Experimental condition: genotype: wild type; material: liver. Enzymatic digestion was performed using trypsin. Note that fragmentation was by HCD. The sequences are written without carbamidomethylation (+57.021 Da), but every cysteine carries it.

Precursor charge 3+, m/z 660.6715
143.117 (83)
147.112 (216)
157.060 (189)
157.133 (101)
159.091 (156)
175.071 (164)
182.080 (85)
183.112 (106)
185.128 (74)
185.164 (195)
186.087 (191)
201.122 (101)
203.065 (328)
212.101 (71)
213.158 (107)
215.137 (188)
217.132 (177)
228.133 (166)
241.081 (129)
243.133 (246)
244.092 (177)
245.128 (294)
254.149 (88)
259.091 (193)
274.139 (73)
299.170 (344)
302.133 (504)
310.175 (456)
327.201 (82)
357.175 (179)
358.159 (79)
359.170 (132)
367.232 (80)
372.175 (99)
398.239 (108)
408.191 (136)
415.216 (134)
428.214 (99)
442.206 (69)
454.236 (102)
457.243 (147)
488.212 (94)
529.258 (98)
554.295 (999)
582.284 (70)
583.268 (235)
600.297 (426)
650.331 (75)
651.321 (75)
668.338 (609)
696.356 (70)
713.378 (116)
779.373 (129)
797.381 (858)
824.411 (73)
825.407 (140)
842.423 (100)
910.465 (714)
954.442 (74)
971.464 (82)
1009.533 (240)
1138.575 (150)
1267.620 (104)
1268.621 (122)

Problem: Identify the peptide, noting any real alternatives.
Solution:
1. SDVLNALEEVIENPFYK, probability 0.99

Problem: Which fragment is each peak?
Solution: y1 147.112, int AL-CO 157.133, a2 175.071, int AL 185.128, int VL-CO 185.164, int NA 186.087, b2 203.065, int NP 212.101, int VL 213.158, int LE-CO 215.137, int PF-CO 217.132, int LN 228.133, int EE-H2O 241.081, int LE 243.133, int EN 244.092, int PF 245.128, int EE 259.091, a3 274.139, int LNA 299.170, b3 302.133, y2 310.175, int VLN 327.201, int IEN 357.175, int EEV 358.159, int NPF 359.170, int LEE 372.175, int VLNA 398.239, int PFY 408.191, b4 415.216, int NALE 428.214, y3 457.243, int ENPF 488.212, b5 529.258, y4 554.295, b6-H2O 582.284, b6-NH3 583.268, b6 600.297, y5 668.338, b7-NH3 696.356, b7 713.378, y6-H2O 779.373, y6 797.381, b8-H2O 824.411, b8 842.423, y7 910.465, b9-NH3 954.442, b9 971.464, y8 1009.533, y9 1138.575, y10 1267.620, y10 M+1 1268.621

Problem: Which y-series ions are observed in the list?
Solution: y1, y2, y3, y4, y5, y6, y7, y8, y9 and y10.

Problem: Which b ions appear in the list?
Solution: b2, b3, b4, b5, b6, b7, b8 and b9.

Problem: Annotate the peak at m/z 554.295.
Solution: m/z 554.295 is due to y4, that is, the last 4 residues (PFYK), charge 1+.